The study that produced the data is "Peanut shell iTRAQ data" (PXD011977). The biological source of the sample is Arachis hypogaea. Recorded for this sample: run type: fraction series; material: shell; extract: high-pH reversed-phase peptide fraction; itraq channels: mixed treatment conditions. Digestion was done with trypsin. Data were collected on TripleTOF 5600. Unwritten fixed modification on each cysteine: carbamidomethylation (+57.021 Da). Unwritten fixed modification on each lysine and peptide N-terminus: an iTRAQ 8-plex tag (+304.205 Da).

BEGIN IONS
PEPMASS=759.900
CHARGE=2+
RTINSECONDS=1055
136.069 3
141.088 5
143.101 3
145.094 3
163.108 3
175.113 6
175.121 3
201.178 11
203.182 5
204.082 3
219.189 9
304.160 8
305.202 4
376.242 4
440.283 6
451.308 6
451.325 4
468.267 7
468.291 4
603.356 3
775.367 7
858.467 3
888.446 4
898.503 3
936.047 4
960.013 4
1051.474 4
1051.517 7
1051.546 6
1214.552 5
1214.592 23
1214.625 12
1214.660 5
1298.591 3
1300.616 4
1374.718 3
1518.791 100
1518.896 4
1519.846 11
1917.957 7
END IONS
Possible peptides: {"YYLNVEEER": 0.99}
Modifications: only the fixed ones | Share of listed intensity explained: 47% | Protein: Eukaryotic translation initiation factor 3 subunit A (Ahy_B06g081995, A0A444YMJ1) | Residues: 796-804 | Neutral mass: 1517.785 Da
Matched peaks:
ion	m/z
prec	1518.791
y2	304.160
b1	468.267
y8	1051.517
y6	775.367
a1	440.283
y7	888.446
y1	175.121
a2	603.356
b4	858.467